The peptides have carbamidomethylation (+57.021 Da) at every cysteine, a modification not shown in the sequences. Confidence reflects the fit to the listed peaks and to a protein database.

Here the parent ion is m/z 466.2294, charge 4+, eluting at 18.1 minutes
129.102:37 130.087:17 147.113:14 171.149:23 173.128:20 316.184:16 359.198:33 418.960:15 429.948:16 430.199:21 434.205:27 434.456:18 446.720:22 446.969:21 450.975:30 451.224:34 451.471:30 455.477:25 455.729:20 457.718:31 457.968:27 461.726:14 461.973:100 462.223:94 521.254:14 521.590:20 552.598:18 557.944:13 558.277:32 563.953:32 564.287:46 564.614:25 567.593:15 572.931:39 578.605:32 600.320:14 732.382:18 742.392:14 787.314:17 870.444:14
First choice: (+43.01)-EAEREEERRREMAK
Confidence: 0.90
Other contenders: none
Modified residues: carbamylation on the N-terminus; Elemental formula: C72H124N28O28S; Monoisotopic mass: 1860.8861 Da; Mass error: +1.3 ppm; Share of listed intensity explained: 38%; Bonds covered: 5 of 13; Species: Homo sapiens; Precursor neutral mass: 1860.888 Da; Order taken from the database: A2-E6, E11-A13
Interpreted peaks: 147.113 y1 +K | 316.184 y7+++ | 359.198 y8+++ +E | 563.953 y13+++ | 462.223 b10+++ | 129.102 y1-H2O | 130.087 y1-NH3 | 461.726 prec-H2O++++ | 461.973 prec-NH3++++ | 564.287 y13+++ M+1

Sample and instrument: Sample from Homo sapiens. Sample details: strain: U2OS; treatment: untreated; time: 0 h; extract: His10-SUMO-2 conjugate purification (denaturing). The peptides result from digestion with trypsin. Dissociation method: HCD.